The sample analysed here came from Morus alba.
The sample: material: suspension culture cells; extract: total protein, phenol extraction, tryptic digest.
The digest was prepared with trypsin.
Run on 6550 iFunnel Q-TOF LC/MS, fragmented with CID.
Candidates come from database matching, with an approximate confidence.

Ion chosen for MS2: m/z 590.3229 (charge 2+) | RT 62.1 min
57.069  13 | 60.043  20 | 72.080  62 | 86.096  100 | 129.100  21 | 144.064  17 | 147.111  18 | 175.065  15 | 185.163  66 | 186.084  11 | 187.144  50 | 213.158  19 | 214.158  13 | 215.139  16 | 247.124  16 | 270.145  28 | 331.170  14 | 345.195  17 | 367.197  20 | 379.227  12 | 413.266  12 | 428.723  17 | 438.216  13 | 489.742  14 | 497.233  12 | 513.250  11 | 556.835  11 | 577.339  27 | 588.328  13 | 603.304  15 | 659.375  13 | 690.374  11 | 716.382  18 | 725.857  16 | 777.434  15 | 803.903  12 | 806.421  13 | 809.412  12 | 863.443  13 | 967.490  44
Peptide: VLCSSIPIYGK, probability 25%
Identified fragments:
ion	m/z
y1 +K	147.111
y3 +YG	367.197
y5 +PI	577.339
y9	967.490
b2 +VL	213.158
a2	185.163
imm S	60.043
imm V	72.080
imm L/I	86.096